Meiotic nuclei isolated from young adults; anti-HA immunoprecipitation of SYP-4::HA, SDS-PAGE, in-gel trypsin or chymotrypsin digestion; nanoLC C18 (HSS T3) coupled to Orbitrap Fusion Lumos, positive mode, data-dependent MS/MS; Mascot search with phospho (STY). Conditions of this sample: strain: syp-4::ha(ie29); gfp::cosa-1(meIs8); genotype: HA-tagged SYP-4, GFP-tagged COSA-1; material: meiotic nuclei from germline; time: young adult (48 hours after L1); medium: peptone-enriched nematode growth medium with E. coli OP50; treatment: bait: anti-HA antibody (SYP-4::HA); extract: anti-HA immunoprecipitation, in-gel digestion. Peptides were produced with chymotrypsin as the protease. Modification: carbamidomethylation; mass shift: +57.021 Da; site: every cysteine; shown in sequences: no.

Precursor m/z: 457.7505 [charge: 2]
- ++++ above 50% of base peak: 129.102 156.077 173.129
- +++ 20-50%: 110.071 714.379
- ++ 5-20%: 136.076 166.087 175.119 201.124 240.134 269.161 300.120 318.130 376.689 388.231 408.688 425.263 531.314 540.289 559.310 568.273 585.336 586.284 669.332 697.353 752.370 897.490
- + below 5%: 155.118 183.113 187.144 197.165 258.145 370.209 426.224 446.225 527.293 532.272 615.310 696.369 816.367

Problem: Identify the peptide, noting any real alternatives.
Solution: SIKESTIH (0.99)

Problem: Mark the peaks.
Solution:
* 156.077 = y1
* 173.129 = a2
* 714.379 = y6
* 110.071 = Imm-H
* 586.284 = y5
* 269.161 = y2
* 697.353 = y6-NH3
* 300.120 = int(EST-H2O)
* 568.273 = y5-H2O
* 240.134 = int(KE-H2O)
* 318.130 = int(EST)
* 201.124 = b2
* 446.225 = int(KEST)
* 258.145 = int(KE)
* 370.209 = y3
* 696.369 = y6-H2O
* 183.113 = b2-H2O

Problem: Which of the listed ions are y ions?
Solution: y1, y2, y3, y5 and y6.

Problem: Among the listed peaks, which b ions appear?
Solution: b2.